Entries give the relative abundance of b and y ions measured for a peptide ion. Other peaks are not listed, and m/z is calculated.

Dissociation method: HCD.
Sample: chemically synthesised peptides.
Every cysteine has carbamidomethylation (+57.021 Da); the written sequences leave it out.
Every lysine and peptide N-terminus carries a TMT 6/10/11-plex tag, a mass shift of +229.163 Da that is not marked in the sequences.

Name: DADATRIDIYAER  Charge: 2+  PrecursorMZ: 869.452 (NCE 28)
<pre>
x=175.119; rel_int=25; assignment=y1
x=345.197; rel_int=5; assignment=b1
x=375.199; rel_int=2; assignment=y3
x=416.234; rel_int=2; assignment=b2
x=531.261; rel_int=17; assignment=b3
x=538.262; rel_int=1; assignment=y4
x=544.283; rel_int=2; assignment=b8²⁺
x=604.325; rel_int=33; assignment=y10²⁺
x=651.346; rel_int=37; assignment=y5
x=661.839; rel_int=2; assignment=y11²⁺
x=697.357; rel_int=100; assignment=y12²⁺
x=766.373; rel_int=2; assignment=y6
x=782.396; rel_int=8; assignment=b12²⁺
x=859.447; rel_int=2; assignment=b6
x=879.457; rel_int=3; assignment=y7
x=1087.558; rel_int=18; assignment=b8
x=1207.643; rel_int=5; assignment=y10
x=1563.785; rel_int=4; assignment=b12
</pre>

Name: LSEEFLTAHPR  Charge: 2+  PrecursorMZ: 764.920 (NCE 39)
<pre>
x=175.119; rel_int=48; assignment=y1
x=272.172; rel_int=100; assignment=y2
x=343.254; rel_int=72; assignment=b1
x=409.231; rel_int=25; assignment=y3
x=430.286; rel_int=24; assignment=b2
x=480.268; rel_int=18; assignment=y4
x=559.329; rel_int=33; assignment=b3
x=581.315; rel_int=15; assignment=y5
x=629.337; rel_int=11; assignment=b9²⁺
x=688.371; rel_int=60; assignment=b4
x=694.399; rel_int=12; assignment=y6
x=835.440; rel_int=77; assignment=b5
x=841.468; rel_int=41; assignment=y7
x=948.524; rel_int=57; assignment=b6
x=970.510; rel_int=32; assignment=y8
x=1049.572; rel_int=52; assignment=b7
x=1099.553; rel_int=15; assignment=y9
x=1120.609; rel_int=36; assignment=b8
x=1186.585; rel_int=72; assignment=y10
</pre>

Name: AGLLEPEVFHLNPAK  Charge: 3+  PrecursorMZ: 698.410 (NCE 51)
<pre>
x=120.081; rel_int=34; assignment=imm. F
x=224.160; rel_int=1; assignment=y2²⁺
x=272.686; rel_int=1; assignment=y3²⁺
x=301.207; rel_int=19; assignment=b1
x=358.229; rel_int=48; assignment=b2
x=376.276; rel_int=41; assignment=y1
x=386.250; rel_int=1; assignment=y5²⁺
x=447.313; rel_int=16; assignment=y2
x=471.313; rel_int=100; assignment=b3
x=544.366; rel_int=40; assignment=y3
x=584.397; rel_int=71; assignment=b4
x=658.409; rel_int=11; assignment=y4
x=713.440; rel_int=99; assignment=b5
x=771.493; rel_int=3; assignment=y5
x=810.492; rel_int=9; assignment=b6
x=939.535; rel_int=37; assignment=b7
x=1038.603; rel_int=5; assignment=b8
x=1185.672; rel_int=1; assignment=b9
</pre>

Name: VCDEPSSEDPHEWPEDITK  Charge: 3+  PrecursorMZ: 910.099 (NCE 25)
<pre>
x=329.239; rel_int=2; assignment=b1
x=376.276; rel_int=5; assignment=y1
x=466.269; rel_int=3; assignment=y6²⁺
x=477.323; rel_int=5; assignment=y2
x=559.308; rel_int=3; assignment=y7²⁺
x=590.407; rel_int=7; assignment=y3
x=604.296; rel_int=8; assignment=b3
x=692.359; rel_int=5; assignment=y9²⁺
x=705.434; rel_int=3; assignment=y4
x=733.339; rel_int=7; assignment=b4
x=740.885; rel_int=100; assignment=y10²⁺
x=798.399; rel_int=2; assignment=y11²⁺
x=806.343; rel_int=52; assignment=b12²⁺
x=834.477; rel_int=3; assignment=y5
x=899.383; rel_int=34; assignment=b13²⁺
x=917.424; rel_int=1; assignment=b6
x=931.530; rel_int=62; assignment=y6
x=947.909; rel_int=1; assignment=b14²⁺
x=998.479; rel_int=3; assignment=y15²⁺
x=1004.456; rel_int=2; assignment=b7
x=1012.431; rel_int=2; assignment=b15²⁺
x=1063.000; rel_int=3; assignment=y16²⁺
x=1069.944; rel_int=5; assignment=b16²⁺
x=1117.609; rel_int=21; assignment=y7
x=1126.486; rel_int=1; assignment=b17²⁺
x=1133.498; rel_int=3; assignment=b8
x=1200.529; rel_int=1; assignment=y18²⁺
x=1246.652; rel_int=9; assignment=y8
x=1248.525; rel_int=67; assignment=b9
x=1345.578; rel_int=1; assignment=b10
</pre>